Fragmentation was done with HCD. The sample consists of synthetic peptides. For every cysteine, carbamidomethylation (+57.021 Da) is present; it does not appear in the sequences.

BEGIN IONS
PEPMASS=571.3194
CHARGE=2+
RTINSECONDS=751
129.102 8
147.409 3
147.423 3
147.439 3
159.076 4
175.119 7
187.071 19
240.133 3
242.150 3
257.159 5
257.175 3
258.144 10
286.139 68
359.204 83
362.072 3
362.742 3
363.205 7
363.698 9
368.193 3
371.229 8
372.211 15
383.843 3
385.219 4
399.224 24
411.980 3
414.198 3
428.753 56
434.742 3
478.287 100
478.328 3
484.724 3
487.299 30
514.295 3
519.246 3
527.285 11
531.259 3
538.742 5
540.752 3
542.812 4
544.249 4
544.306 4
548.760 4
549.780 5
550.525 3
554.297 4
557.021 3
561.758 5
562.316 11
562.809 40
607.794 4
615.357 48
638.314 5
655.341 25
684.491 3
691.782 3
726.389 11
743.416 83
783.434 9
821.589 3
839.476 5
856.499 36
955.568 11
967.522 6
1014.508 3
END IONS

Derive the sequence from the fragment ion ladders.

For the precursor at m/z 571.3194 in charge state 2+, the neutral mass is 1140.624 Da.

Take water plus a proton (19.018) as the start and read the y series from the C-terminus:
y1 175.119: +156.101 = R
y3 359.204: +184.085 = maybe P + S; order not shown
y4 487.299: +128.095 = K
y5 615.357: +128.058 = Q
y6 743.416: +128.059 = Q
y7 856.499: +113.083 = L/I
y8 955.568: +99.069 = V
Delta (MH+ - last y): 186.06 = maybe W, or A + D, or E + G; order not shown

b-ion ladder, read starting at the N-terminus, from a single proton (1.007):
b? 187.071: +186.064 = maybe W, or A + D, or E + G; order not shown
b? 286.139: +99.068 = V
b? 399.224: +113.085 = L/I
b? 527.285: +128.061 = Q
b? 655.341: +128.056 = Q
b? 783.434: +128.093 = K
b? 967.522: +184.088 = maybe P + S; order not shown
From the last b ion to the whole peptide (MH+ - H2O): 156.10 = R

Result: {186.064}VLQQK{184.088}R, incomplete where a mass is shown. Leu and Ile weigh the same, so both are written L.

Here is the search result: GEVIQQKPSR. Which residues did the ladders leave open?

The gap of 186.064 is GE, calculated 186.064.
The gap of 184.088 is PS, calculated 184.085.
Total: 1140.625 Da calculated, 1140.624 Da from the precursor.

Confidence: near certain, 99%
Peak identities:
478.287	y8 2+
743.416	y6
359.204	y3
286.139	b3
428.753	y7 2+
615.357	y5
562.809	precursor-NH3 2+
856.499	y7
487.299	y4
655.341	b6
399.224	b4
187.071	b2
372.211	y6 2+
726.389	y6-NH3
527.285	b5
955.568	y8
562.316	precursor-H2O 2+
258.144	a3
363.698	y6-NH3 2+
783.434	b7
371.229	a4
175.119	y1
363.205	y6-H2O 2+
967.522	b9
257.159	int. QK
839.476	y7-NH3
638.314	b6-NH3
385.219	int. QQK
159.076	a2
542.812	y9 2+
242.150	int. IQ